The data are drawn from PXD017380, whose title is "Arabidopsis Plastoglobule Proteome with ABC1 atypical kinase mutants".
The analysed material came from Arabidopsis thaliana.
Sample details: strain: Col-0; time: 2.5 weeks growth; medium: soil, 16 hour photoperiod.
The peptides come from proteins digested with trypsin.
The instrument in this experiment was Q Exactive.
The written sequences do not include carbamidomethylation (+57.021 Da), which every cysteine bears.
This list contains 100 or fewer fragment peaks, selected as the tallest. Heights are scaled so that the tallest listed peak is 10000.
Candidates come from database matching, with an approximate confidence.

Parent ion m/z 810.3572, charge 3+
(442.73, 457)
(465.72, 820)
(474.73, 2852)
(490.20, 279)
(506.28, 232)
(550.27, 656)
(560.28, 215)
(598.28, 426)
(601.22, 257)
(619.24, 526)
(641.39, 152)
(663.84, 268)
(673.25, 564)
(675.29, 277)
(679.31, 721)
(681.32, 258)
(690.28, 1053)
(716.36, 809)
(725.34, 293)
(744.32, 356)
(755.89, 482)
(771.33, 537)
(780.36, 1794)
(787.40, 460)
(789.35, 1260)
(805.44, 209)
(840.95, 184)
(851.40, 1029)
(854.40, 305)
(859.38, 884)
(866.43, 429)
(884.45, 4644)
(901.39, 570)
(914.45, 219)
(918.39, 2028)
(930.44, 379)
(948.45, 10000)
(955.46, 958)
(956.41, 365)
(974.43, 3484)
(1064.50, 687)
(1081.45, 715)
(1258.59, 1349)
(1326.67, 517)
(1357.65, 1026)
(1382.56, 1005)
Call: M[Oxidation]LNDEAVEYEDGVPATEAQM[Oxidation]GK
Est. probability: 99%
Calculated mass: 2428.0410 Da
Precursor error: +3.6 ppm
Cleavages seen: 12 of 21
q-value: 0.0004
Neutral mass: 2428.050 Da
Order not fixed by the main ion series: M1-D4, E10-G12, A18-K22
Annotation: y5 (550.27) | y6 (679.31) | y7 (780.36) | y8 (851.40) | y9 (948.45) | y9++ (474.73) | b4 (490.20) | b5 (619.24) | b6 (690.28) | b7 (789.35) | b8 (918.39) | b9 (1081.45) | b12 (1382.56) | y7-CH4SO (716.36) | y8-CH4SO (787.40) | y9-CH4SO (884.45) | y9-H2O (930.44) | y9-CH4SO++ (442.73) | y9-H2O++ (465.72) | b5-H2O (601.22) | b6-NH3 (673.25) | b7-H2O (771.33) | b8-CH4SO (854.40) | int PATEAQ (598.28)